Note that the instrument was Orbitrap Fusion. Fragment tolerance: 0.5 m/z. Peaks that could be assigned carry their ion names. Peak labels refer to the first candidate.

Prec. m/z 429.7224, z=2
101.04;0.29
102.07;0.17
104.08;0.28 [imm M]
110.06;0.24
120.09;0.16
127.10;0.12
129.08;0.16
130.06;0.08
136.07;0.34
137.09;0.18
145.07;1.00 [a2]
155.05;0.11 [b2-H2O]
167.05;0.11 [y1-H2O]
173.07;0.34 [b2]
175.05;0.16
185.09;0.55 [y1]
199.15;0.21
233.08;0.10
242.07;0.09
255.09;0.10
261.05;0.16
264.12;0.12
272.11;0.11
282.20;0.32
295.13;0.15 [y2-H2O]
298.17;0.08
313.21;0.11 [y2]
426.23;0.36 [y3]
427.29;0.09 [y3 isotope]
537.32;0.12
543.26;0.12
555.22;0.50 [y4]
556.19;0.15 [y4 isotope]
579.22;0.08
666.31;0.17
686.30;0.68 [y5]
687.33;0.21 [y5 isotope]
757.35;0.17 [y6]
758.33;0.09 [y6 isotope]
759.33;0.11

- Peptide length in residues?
  It contains 7 residues.

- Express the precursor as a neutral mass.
  857.430 Da, calculated as (m/z − 1.00728) × 2.

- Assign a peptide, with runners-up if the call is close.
  TAMELQR(+10) [99%]

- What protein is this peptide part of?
  SWI/SNF-related matrix-associated actin-dependent regulator of chromatin subfamily A member 5 (SMARCA5, O60264), residues 993 to 999.

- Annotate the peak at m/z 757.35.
  The peak at m/z 757.35 is y6: the last 6 residues (AMELQR), charge 1+.